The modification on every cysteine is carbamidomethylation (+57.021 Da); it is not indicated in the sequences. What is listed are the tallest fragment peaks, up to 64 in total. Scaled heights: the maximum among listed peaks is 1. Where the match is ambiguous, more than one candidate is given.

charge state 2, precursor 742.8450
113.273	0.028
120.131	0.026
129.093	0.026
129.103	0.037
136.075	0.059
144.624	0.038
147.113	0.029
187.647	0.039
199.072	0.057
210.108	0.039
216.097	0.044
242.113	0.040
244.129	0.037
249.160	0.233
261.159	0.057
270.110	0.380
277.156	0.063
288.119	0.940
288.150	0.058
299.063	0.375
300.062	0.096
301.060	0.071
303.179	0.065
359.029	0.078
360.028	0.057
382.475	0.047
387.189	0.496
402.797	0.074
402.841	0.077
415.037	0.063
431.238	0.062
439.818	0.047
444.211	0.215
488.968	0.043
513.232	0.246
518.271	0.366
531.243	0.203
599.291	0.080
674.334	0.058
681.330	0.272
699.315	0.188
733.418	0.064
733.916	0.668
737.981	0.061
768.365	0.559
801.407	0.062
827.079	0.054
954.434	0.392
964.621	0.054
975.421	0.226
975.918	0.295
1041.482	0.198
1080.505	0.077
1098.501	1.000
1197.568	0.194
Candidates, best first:
#1 (ac)-SSAVGSWSYSQQR	almost certain
Mass error: +4.2 ppm
Matched intensity: 60%
Precursor neutral mass: 1483.675 Da
Order not fixed by the main ion series: S1-A3, Q12-R13
Annotated peaks:
303.179: y2
431.238: y3
518.271: y4
681.330: y5
768.365: y6
1041.482: y8
1098.501: y9
1197.568: y10
599.291: y10++
288.119: b3
387.189: b4
444.211: b5
531.243: b6
199.072: b2-H2O
270.110: b3-H2O
513.232: b6-H2O
699.315: b7-H2O
216.097: int SQ
244.129: int VGS
136.075: immonium Y

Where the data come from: The sample was obtained from Homo sapiens. Fragmentation method: HCD.